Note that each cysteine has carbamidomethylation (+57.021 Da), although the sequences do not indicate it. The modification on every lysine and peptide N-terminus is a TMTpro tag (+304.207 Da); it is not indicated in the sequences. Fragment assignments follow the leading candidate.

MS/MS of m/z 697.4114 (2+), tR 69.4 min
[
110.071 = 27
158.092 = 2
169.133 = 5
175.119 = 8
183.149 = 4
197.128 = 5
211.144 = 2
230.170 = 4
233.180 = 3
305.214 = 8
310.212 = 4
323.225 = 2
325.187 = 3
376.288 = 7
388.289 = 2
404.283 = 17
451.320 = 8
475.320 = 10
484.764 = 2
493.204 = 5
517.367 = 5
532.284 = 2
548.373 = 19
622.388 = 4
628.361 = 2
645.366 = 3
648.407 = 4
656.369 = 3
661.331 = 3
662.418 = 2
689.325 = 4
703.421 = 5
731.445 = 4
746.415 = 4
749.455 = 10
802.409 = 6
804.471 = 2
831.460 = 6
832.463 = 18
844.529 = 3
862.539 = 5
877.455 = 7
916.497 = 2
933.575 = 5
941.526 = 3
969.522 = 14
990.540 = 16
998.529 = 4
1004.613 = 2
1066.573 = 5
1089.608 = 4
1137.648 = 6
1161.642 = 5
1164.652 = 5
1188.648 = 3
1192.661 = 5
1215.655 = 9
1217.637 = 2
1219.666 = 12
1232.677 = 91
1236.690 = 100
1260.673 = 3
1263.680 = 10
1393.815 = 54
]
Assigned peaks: 175.12 y1, 532.28 y5, 645.37 y6, 746.42 y7, 877.46 y8, 990.54 y9, 404.28 b1, 517.37 b2, 648.41 b3, 749.46 b4, 862.54 b5, 933.58 b6, 1004.61 b7, 158.09 y1-NH3, 731.45 b4-H2O, 844.53 b5-H2O, 376.29 a1, 1393.82 parent, 305.21 tag ion
Best hit: VLMTLAAQSR
Conf.: 99%
PTMs: only the fixed ones
Chemical formula: C54[13C]7H109N15[15N]2O17S
Theoretical neutral mass: 1392.8084 Da
Mass error: -0.1 ppm
Matched intensity: 28%
Bonds covered: 8 of 9
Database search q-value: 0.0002
From protein: FAST kinase domain-containing protein 4 (Tbrg4, Q5M9G9)
Residues: 259-268
Protein's organism: Rattus norvegicus
Precursor neutral mass: 1392.808 Da

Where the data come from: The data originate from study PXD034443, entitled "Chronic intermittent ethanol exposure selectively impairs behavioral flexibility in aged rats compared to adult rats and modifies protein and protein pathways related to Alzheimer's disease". Source species: Rattus norvegicus. Protease: trypsin. Instrument = Q Exactive HF.